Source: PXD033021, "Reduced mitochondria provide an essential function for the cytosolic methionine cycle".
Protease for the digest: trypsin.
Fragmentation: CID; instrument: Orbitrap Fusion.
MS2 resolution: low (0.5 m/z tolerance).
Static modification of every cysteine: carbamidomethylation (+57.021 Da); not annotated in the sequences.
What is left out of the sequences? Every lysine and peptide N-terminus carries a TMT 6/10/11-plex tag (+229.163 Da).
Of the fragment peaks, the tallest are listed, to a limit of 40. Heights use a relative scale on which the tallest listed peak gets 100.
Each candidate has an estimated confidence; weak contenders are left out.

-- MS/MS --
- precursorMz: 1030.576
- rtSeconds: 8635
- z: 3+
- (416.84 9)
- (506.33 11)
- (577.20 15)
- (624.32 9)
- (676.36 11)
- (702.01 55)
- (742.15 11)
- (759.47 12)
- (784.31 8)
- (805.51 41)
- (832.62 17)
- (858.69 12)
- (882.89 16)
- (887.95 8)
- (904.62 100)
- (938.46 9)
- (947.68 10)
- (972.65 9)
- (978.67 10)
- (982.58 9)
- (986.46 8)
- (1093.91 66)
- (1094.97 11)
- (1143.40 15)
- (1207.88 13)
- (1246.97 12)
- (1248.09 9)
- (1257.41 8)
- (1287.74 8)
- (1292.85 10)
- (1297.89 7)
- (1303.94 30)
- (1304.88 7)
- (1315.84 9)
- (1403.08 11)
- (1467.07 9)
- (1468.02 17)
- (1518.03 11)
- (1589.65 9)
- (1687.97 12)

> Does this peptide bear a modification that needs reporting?
No, none.

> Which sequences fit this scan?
{"EFAVEVPNVTWADVGGLEDVKK": 0.99}

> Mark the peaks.
416.84 -> y3^2, 506.33 -> b2, 624.32 -> y7^2, 676.36 -> b4, 702.01 -> y9^2, 759.47 -> y10^2, 805.51 -> b5, 832.62 -> y3, 887.95 -> y12^2, 904.62 -> b6, 938.46 -> y13^2, 947.68 -> y4, 1093.91 -> y16^2, 1143.40 -> y17^2, 1207.88 -> y18^2, 1246.97 -> y7, 1248.09 -> y7+i, 1257.41 -> y19^2, 1287.74 -> a10, 1292.85 -> y20^2, 1297.89 -> b10-H2O, 1303.94 -> y8, 1304.88 -> y8+i, 1315.84 -> b10, 1403.08 -> y9, 1518.03 -> y10, 1687.97 -> b13

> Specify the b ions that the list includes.
b2, b4, b5, b6, b10 and b13.